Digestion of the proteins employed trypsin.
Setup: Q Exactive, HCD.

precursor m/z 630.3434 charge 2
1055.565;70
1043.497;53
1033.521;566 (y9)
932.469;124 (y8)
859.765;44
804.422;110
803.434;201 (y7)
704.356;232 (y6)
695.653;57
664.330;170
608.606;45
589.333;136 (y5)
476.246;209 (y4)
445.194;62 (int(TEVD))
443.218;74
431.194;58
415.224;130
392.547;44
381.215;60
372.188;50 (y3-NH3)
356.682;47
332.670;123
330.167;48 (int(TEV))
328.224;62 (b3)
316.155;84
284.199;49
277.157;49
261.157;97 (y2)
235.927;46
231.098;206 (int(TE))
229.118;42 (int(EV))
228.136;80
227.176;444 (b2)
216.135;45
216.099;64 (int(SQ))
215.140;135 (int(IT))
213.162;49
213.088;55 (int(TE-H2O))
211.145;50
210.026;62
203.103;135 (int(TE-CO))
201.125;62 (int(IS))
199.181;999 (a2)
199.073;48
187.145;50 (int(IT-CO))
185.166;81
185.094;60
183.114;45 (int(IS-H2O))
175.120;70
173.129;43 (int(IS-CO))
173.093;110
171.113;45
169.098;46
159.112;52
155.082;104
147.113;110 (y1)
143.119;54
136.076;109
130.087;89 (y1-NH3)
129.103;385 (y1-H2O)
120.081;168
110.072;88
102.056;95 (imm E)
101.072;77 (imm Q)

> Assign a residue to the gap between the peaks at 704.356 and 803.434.
It works out to 99.078, which fits valine (V) (residue mass 99.068).

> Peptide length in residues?
Number of residues: 11.

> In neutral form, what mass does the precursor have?
The neutral mass is 1258.672 Da, from (m/z − 1.00728) × 2.

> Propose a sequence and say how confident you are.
{"LITEVDISQNK": "confident"}